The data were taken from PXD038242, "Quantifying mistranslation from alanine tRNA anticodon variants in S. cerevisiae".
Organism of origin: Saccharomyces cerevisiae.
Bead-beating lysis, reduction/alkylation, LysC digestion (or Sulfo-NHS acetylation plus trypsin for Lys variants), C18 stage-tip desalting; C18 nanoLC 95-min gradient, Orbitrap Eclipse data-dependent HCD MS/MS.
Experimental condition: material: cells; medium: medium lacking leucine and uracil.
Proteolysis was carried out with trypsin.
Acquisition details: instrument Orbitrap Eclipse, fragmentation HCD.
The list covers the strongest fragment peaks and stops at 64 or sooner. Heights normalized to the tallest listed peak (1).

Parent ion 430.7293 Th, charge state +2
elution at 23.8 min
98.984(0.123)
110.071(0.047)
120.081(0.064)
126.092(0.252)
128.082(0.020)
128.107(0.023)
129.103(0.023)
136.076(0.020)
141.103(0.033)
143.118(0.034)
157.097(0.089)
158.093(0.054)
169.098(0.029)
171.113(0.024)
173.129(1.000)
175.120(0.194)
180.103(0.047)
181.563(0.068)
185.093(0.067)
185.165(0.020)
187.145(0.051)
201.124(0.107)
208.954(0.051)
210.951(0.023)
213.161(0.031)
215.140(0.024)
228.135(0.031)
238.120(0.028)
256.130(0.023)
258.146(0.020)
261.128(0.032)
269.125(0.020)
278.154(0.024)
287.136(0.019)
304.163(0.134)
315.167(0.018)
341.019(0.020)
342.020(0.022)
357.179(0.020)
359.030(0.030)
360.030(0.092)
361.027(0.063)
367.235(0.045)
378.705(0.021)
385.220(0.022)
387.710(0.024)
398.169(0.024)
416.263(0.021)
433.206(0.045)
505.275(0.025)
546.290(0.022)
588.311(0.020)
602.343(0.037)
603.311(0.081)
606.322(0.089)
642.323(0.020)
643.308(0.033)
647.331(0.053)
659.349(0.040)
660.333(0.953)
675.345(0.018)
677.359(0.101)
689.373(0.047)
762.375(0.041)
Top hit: SLGGLEER - 0.99
Elemental formula: C35H61N11O14 | Precursor mass error: +4.8 ppm | Share of listed intensity explained: 57% | Cleavages seen: 6 of 7 | Source protein: Serine/threonine-protein kinase RIO1 (RIO1, Q12196) | Position in protein: 354-361 | Species: Saccharomyces cerevisiae | Observed mass: 859.444 Da | Residues the ladder does not order: S1-L2
What each peak is: 143.118 LG-CO internal | 158.093 y1-NH3 | 171.113 LG internal | 173.129 a2 | 175.120 y1 | 201.124 b2 | 228.135 LGG internal | 258.146 b3 | 287.136 y2-NH3 | 304.163 y2 | 315.167 b4 | 357.179 GGLE internal | 433.206 y3 | 546.290 y4 | 603.311 y5 | 642.323 y6-H2O | 643.308 y6-NH3 | 660.333 y6